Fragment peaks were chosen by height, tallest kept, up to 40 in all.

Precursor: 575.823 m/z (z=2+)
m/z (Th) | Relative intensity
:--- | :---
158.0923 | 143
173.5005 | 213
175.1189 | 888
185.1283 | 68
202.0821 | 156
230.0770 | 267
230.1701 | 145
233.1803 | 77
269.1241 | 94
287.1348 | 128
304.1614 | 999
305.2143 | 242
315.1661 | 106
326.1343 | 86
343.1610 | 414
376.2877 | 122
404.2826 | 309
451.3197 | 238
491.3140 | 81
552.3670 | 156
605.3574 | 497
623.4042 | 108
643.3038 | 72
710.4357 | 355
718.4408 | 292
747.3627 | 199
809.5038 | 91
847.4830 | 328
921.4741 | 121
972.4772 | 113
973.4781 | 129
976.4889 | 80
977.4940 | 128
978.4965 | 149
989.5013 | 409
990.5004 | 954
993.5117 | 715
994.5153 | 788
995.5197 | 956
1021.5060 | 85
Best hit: (+304.21)-VSNLEER 0.99
Modifications: a TMTpro tag on the N-terminus
Molecular formula: C42[13C]7H84N12[15N]2O17
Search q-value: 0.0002
Protein: Noelin (Olfm1, Q62609)
Species: Rattus norvegicus
Precursor neutral mass: 1149.631 Da
Labelled peaks:
158.0923 y1-NH3+
175.1189 y1+
287.1348 y2-NH3+
304.1614 y2+
305.2143 whole tag
315.1661 internal SNL
376.2877 a1+
404.2826 b1+
491.3140 b2+
605.3574 b3+
643.3038 y5-NH3+
718.4408 b4+
747.3627 y6+
847.4830 b5+

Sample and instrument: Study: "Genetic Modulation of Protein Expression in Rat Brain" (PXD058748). Source species: Rattus norvegicus. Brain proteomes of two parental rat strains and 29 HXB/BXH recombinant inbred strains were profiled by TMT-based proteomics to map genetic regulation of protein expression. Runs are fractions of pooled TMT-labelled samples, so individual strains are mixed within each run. Recorded for this sample: material: whole brain. The peptides result from digestion with trypsin. For these measurements the instrument was Orbitrap Fusion and fragmentation was done by HCD.